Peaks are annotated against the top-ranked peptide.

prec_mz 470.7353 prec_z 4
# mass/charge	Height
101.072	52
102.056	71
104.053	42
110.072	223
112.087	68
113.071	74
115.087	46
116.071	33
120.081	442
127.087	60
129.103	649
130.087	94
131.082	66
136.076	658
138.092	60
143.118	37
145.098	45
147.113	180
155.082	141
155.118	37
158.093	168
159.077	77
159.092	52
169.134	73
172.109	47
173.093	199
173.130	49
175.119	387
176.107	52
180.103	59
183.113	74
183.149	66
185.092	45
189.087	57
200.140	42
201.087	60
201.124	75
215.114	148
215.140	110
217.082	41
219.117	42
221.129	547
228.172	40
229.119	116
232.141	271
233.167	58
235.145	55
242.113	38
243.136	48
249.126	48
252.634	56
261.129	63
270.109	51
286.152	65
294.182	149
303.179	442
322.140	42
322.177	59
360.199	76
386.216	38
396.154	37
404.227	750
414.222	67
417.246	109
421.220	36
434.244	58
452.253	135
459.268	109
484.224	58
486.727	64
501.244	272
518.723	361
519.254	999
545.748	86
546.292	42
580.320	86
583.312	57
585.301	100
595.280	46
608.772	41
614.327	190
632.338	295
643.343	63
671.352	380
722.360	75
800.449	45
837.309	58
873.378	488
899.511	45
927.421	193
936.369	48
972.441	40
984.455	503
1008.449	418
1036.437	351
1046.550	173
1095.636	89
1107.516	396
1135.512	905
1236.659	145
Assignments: 102.056 (immonium E), 110.072 (immonium H), 112.087 (immonium R-NH3), 136.076 (immonium Y), 145.098 (internal TA-CO), 155.082 (internal TA-H2O), 158.093 (y1-NH3), 173.093 (internal TA), 175.119 (y1), 183.113 (b2-NH3), 189.087 (internal DT-CO), 200.140 (b2), 201.124 (internal LD-CO), 215.114 (y2-NH3), 217.082 (internal DT), 229.119 (internal LD), 232.141 (y2), 286.152 (y3-NH3), 303.179 (y3), 386.216 (y4-H2O), 396.154 (internal EEH), 404.227 (y4), 501.244 (y5-H2O), 518.723 (b8^2+), 519.254 (y5), 595.280 (b5), 614.327 (y6-H2O), 632.338 (y6), 873.378 (b7), 1008.449 (a8), 1036.437 (b8), 1107.516 (a9), 1135.512 (b9)
Rank 1: AKEEHYDYVILDTAGR (very high, 98%)
PTMs: none; Elemental formula: C83H126N22O28; Calculated monoisotopic mass: 1878.9112 Da; Mass error: +0.5 ppm; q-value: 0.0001; Source protein: Signal recognition particle protein (ffh, P37105); Location: 180-195; Order not shown by the fragments: A1-K2, E3-H5, Y6-D7

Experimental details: Biological source: Bacillus subtilis subsp. subtilis str. 168. Experimental condition: strain: 168. Peptides were produced with trypsin as the protease. MS/MS acquired on Q Exactive.